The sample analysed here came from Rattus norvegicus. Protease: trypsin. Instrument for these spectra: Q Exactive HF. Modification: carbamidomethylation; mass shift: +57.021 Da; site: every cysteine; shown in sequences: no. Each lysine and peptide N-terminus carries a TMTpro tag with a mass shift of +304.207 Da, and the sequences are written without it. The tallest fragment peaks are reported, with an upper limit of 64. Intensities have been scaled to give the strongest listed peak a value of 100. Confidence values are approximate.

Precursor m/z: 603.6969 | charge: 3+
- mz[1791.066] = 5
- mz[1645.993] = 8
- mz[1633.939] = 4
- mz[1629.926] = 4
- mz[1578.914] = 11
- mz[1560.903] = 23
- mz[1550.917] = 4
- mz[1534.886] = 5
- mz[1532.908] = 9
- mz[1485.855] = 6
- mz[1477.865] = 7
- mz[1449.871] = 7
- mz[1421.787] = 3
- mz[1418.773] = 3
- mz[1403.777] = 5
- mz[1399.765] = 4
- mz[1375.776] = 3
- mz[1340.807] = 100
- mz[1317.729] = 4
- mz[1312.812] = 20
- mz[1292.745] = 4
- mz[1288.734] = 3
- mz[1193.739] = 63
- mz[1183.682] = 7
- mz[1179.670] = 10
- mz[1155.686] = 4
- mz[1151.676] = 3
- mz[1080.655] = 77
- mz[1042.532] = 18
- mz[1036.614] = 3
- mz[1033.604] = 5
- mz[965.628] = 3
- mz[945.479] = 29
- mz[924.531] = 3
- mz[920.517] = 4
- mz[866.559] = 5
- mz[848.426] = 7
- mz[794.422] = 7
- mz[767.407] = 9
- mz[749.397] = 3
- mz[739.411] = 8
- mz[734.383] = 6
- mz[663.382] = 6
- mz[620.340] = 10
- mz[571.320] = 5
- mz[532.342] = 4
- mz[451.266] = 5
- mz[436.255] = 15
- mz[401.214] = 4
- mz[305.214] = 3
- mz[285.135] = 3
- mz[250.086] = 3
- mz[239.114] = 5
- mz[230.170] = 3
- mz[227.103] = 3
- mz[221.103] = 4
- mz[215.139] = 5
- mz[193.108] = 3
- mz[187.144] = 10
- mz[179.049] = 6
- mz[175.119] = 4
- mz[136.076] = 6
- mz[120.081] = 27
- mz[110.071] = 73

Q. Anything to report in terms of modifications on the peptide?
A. The answer is no.

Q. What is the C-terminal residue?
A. The residue is valine (V).

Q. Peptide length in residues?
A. Length: 10 residues.

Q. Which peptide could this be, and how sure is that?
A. EKVDIFHTLV, probability 99%

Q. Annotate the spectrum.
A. 110.071 = Imm-H, 120.081 = Imm-F, 187.144 = internal TL-CO, 215.139 = internal TL, 221.103 = internal HT-H2O, 239.114 = internal HT, 285.135 = internal FH, 305.214 = tag ion, 451.266 = y4-H2O, 866.559 = b2, 965.628 = b3, 1080.655 = b4, 1193.739 = b5, 1312.812 = a6, 1340.807 = b6, 1449.871 = a7, 1477.865 = b7, 1550.917 = a8, 1560.903 = b8-H2O, 1578.914 = b8
Further peaks fit a co-eluting peptide: MPSFPPNYGLPER (3+), giving 175.119 = y1, 401.214 = y3, 571.320 = y5, 620.340 = b3, 734.383 = y6, 767.407 = b4, 848.426 = y7, 945.479 = y8, 1042.532 = y9